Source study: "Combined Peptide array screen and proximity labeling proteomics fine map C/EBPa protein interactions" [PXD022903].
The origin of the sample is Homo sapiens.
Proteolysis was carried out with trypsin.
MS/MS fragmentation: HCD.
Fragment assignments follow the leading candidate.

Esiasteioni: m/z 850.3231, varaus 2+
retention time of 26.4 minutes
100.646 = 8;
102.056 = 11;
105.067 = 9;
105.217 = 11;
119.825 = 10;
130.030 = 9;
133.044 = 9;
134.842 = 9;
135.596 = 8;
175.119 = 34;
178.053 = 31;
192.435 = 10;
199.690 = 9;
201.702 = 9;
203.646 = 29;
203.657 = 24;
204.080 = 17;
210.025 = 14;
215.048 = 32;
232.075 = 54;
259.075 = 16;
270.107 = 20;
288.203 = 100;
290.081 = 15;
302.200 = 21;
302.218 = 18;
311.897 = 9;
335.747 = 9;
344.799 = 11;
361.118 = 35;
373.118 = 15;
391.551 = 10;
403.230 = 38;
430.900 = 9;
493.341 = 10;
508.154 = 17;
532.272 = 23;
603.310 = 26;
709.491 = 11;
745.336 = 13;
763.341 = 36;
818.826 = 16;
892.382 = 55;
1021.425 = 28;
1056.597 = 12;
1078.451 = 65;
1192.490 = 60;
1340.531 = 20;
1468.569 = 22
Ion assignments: 102.06 = E immonium; 133.04 = C(cam) immonium; 175.12 = y1; 204.08 = a2; 232.08 = b2; 288.20 = y2; 290.08 = int. C[+57.0215]E; 361.12 = b3; 403.23 = y3; 508.15 = b4; 532.27 = y4; 603.31 = y5; 745.34 = y6-H2O; 763.34 = y6; 892.38 = y7; 1021.43 = y8; 1078.45 = y9; 1192.49 = y10; 1468.57 = y12
Ranking:
* AC[+57.0215]EM[+15.9949]NGEEC[+57.0215]AEDLR [confident]
Modifications: carbamidomethylation on C2, oxidation on M4 and carbamidomethylation on C9; Monoisotopic mass: 1698.6284 Da; Mass error: +1.9 ppm; Matched intensity: 61%; Protein match: DNA-binding protein Ikaros (IKZF1, Q13422); Residues: 70-83; Organism: Homo sapiens